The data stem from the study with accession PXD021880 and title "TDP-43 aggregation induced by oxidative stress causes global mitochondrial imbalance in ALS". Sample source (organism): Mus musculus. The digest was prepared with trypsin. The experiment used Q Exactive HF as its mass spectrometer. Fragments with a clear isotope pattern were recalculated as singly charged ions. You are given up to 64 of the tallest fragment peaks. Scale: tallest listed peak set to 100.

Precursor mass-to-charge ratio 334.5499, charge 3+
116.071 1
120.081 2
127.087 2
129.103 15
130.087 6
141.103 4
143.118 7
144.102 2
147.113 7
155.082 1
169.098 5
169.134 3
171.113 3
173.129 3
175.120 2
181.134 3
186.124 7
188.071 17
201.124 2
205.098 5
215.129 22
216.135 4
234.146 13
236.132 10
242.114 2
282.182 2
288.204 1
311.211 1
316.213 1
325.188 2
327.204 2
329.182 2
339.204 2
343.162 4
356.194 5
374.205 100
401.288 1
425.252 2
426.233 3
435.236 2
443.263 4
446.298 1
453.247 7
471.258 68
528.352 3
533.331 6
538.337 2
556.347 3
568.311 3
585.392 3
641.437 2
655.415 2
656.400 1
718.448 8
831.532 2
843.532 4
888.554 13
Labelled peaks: {"y(1) +K": 147.113, "y(2) +S": 234.146, "y(4) +LV": 446.298, "y(5) +S": 533.331, "y(6) +K[+57.0215]": 718.448, "y(7) +L": 831.532, "y(8) +G": 888.554, "b(2) +LG": 171.113, "b(5) +LK[+57.0215]S": 556.347, "y(1)-H2O": 129.103, "y(1)-NH3": 130.087, "y(2)-H2O": 216.135, "b(5)-H2O": 538.337, "a(2)": 143.118, "a(5)": 528.352}
ID: LGLK[+57.0215]SLVSK
Confidence: highly likely, 90%
Mods: carbamidomethylation on K4
Calculated mass: 1000.6281 Da
Precursor mass error: -0.2 ppm
Backbone bonds with an ion: 7 of 8
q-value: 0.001
Precursor neutral mass: 1000.628 Da
Order not shown by the fragments: L6-V7